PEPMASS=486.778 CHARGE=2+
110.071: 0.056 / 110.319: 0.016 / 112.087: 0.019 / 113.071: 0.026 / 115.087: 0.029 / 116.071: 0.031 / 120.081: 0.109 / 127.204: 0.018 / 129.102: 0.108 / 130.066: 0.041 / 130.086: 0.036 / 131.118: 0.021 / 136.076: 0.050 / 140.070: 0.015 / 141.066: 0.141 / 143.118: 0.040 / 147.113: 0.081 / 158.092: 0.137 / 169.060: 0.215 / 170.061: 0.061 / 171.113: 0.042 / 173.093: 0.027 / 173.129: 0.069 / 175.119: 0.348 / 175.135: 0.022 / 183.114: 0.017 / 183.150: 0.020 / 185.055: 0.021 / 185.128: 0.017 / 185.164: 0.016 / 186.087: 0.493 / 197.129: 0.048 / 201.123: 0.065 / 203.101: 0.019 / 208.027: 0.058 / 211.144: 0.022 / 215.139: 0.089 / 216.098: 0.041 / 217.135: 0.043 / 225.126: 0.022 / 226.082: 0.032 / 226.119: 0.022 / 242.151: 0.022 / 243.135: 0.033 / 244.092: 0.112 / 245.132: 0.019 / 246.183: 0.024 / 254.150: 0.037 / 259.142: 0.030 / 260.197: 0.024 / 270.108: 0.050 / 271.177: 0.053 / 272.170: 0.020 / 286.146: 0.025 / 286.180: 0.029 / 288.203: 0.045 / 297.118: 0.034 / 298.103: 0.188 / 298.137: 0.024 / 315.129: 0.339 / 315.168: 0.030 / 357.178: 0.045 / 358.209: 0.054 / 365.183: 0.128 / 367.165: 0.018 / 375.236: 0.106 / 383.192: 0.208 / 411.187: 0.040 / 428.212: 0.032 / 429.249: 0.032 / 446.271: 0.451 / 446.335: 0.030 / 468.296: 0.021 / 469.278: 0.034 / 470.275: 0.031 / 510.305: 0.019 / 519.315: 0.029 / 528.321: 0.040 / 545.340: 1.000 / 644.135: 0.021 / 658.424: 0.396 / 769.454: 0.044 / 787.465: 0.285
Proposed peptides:
  ANEIVASLR, 99%
Elemental formula: C41H73N13O14 | Monoisotopic mass: 971.5400 Da | Bonds covered: 7 of 8
Peak assignments: 545.34 = y5, 186.09 = b2, 446.27 = y4, 658.42 = y6, 175.12 = y1, 315.13 = b3, 787.47 = y7, 169.06 = b2-NH3, 298.10 = b3-NH3, 158.09 = a2, 244.09 = int NE, 375.24 = y3, 215.14 = int EI-CO, 173.13 = int SL-CO, 201.12 = int SL, 358.21 = y3-NH3, 271.18 = y2-NH3, 288.20 = y2, 357.18 = int NEI, 769.45 = y7-H2O, 171.11 = int VA, 216.10 = int NE-CO, 143.12 = int VA-CO, 411.19 = b4-NH3, 297.12 = b3-H2O, 243.14 = int EI, 429.25 = y4-NH3, 226.08 = int NE-H2O, 428.21 = b4, 112.09 = imm(R-NH3), 183.11 = int SL-H2O

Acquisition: Digestion of the proteins employed trypsin. Instrument: Q Exactive, HCD.